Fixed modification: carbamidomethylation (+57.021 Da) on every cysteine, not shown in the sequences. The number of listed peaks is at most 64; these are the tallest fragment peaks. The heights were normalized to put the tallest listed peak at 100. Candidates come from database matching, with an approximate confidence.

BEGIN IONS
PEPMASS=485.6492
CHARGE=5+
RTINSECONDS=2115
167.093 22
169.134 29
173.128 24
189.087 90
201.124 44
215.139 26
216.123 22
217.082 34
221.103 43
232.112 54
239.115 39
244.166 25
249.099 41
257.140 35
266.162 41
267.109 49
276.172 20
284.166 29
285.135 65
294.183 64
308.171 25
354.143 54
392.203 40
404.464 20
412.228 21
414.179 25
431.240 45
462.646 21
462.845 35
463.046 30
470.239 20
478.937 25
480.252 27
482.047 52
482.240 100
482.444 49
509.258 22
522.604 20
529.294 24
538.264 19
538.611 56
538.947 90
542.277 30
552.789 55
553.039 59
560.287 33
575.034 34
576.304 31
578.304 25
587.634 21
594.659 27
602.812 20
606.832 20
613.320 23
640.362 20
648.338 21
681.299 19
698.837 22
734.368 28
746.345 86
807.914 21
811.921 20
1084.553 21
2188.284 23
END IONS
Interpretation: DTHKSEIAHRFKDLGEEHFK
P(correct): 0.99
Next best: nothing close
Modifications: none
Elemental formula: C107H162N32O33
Calculated mass: 2423.1982 Da
Error: +4.7 ppm
Explained intensity: 42%
Observed mass: 2423.210 Da
What each peak is: 294.183 -> y2, 431.240 -> y3, 216.123 -> y3++, 560.287 -> y4, 746.345 -> y6, 538.611 -> y13+++, 576.304 -> y14+++, 648.338 -> y16+++, 217.082 -> b2, 354.143 -> b3, 482.240 -> b4, 285.135 -> b5++, 522.604 -> b13+++, 276.172 -> y2-H2O, 542.277 -> y4-H2O, 1084.553 -> y9-H2O, 189.087 -> a2, 482.047 -> p-H2O^5, 414.179 -> internal-EHF, 538.947 -> y13+++ isotope

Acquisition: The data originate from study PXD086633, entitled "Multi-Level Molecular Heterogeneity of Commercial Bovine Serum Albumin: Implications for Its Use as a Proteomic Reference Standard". The sample was taken from Bos taurus. The protein sample was treated with trypsin for digestion. Acquisition details: instrument Q Exactive, fragmentation HCD.